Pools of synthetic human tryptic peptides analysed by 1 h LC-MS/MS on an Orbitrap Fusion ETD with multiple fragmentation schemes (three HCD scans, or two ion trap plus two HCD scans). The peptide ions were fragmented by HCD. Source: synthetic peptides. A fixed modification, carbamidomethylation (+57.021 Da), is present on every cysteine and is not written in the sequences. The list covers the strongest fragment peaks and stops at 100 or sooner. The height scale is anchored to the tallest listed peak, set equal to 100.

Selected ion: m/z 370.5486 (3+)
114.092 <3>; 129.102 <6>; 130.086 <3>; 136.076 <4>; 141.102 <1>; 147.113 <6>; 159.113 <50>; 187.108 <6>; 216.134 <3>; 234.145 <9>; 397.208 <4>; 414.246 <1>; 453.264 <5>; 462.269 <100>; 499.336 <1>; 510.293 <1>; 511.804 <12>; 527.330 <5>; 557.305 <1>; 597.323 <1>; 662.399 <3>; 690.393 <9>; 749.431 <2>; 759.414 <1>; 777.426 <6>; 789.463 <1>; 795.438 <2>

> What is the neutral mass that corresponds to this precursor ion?
Evaluating 3 × (m/z − 1.00728) gives 1108.624 Da.

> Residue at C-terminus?
The residue is lysine (K).

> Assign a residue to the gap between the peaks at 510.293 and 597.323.
Between the peaks lies a gap of 87.030, matching serine (S), for which the residue mass is 87.032.

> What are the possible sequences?
SVGRISLYSK - 99%

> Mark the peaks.
y1-H2O (129.102); y1-NH3 (130.086); immonium Y (136.076); y1 (147.113); a2 (159.113); b2 (187.108); a3 (216.134); y2 (234.145); y3 (397.208); int(GRIS) (414.246); y8-H2O^2+ (453.264); y8^2+ (462.269); y4 (510.293); y9^2+ (511.804); y5 (597.323)